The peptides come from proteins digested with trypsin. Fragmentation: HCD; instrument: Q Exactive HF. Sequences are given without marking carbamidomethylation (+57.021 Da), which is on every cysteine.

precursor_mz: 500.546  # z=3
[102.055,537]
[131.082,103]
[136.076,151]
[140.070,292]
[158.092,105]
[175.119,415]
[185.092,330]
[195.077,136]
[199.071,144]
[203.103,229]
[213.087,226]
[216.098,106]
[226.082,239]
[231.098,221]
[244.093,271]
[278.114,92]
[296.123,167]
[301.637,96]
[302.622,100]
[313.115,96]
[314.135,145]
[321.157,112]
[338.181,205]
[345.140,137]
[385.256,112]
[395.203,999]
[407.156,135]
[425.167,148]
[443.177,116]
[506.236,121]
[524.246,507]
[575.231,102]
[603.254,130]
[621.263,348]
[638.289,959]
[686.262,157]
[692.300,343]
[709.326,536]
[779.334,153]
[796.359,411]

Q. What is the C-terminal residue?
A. Arginine, i.e. R.

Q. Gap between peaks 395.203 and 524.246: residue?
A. For a gap of 129.043, the match is glutamate (E), with residue mass 129.043.

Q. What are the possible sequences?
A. ETTENESANEGYR
ID confidence: 99%

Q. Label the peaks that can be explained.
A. a1 at 102.055, imm Y at 136.076, y1-17 at 158.092, y1 at 175.119, a2 at 203.103, b2-18 at 213.087, internal EN-28 at 216.098, internal EN-18 at 226.082, b2 at 231.098, internal EN at 244.093, b3-18 at 314.135, y2-17 at 321.157, y2 at 338.181, internal TEN at 345.140, y3 at 395.203, b4-18 at 443.177, y4-18 at 506.236, y4 at 524.246, b5 at 575.231, y5-17 at 621.263, y5 at 638.289, b6-18 at 686.262, y6-17 at 692.300, y6 at 709.326, y7-17 at 779.334, y7 at 796.359

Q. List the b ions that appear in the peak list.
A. b2 and b5.

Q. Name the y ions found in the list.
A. y1, y2, y3, y4, y5, y6 and y7.